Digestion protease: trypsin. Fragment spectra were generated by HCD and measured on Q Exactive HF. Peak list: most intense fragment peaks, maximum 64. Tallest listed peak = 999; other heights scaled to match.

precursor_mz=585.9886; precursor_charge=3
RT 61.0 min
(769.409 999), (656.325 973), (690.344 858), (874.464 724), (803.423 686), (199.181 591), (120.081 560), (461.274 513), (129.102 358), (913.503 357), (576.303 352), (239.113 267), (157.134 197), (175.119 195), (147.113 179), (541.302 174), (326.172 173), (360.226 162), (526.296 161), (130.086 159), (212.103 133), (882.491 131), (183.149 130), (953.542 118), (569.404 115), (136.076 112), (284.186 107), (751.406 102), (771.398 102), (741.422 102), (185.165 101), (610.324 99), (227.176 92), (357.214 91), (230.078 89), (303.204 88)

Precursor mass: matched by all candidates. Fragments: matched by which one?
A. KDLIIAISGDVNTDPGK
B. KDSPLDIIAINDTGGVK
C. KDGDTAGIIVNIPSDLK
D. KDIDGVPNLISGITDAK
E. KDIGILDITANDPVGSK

Select B (KDSPLDIIAINDTGGVK). Compare the matched b and y ions: 2 for A, 13 for B, 1 for C, 2 for D and 2 for E.

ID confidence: high, 99%
Interpreted peaks: [(147.11, "y(1)+"), (303.20, "y(3)+"), (360.23, "y(4)+"), (461.27, "y(5)+"), (576.30, "y(6)+"), (690.34, "y(7)+"), (803.42, "y(8)+"), (874.46, "y(9)+"), (541.30, "b(5)+"), (656.33, "b(6)+"), (769.41, "b(7)+"), (882.49, "b(8)+"), (953.54, "b(9)+"), (129.10, "y(1)-H2O+"), (130.09, "y(1)-NH3+"), (751.41, "b(7)-H2O+"), (199.18, "int. II-CO"), (227.18, "int. II"), (230.08, "int. ND"), (326.17, "int. PLD")]